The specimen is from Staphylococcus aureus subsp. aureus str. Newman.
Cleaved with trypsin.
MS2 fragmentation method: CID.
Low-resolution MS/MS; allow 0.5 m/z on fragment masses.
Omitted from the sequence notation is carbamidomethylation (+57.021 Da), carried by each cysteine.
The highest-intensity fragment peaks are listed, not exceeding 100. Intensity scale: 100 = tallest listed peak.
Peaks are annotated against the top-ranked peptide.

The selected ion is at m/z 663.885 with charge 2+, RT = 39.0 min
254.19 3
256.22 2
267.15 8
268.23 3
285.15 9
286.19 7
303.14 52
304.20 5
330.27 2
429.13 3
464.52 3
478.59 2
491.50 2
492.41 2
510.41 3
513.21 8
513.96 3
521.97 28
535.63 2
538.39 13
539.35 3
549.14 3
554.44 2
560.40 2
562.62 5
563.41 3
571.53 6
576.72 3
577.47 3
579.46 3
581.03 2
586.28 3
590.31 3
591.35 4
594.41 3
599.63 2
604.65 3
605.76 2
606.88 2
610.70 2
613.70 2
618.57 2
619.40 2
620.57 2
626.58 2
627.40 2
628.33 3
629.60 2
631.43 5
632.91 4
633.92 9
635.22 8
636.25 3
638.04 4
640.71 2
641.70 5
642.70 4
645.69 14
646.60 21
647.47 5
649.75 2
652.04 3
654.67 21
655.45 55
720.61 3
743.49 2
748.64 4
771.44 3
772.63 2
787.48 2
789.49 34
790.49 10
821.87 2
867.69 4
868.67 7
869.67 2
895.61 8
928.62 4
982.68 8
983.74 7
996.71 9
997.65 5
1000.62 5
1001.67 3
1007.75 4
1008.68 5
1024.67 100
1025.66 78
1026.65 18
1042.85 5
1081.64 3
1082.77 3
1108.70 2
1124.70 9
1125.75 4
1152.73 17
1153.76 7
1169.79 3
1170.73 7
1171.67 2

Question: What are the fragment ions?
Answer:
ion	m/z
b_3-H2O	267.15
b_3	285.15
y_2	303.14
a_5	510.41
y_8²⁺	521.97
b_5	538.39
b_5 isotope	539.35
y_4	579.46
precursor-H2O²⁺	654.67
b_7	748.64
y_6-H2O	771.44
y_6	789.49
y_6 isotope	790.49
b_8	895.61
a_9	996.71
b_9	1024.67
b_9 isotope	1025.66
y_9-NH3 or a_10	1124.70
b_10	1152.73
b_10 isotope	1153.76

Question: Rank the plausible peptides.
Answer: GKVPRPIFEQR
Confidence: almost certain

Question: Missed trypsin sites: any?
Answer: 1, C-terminal to K2.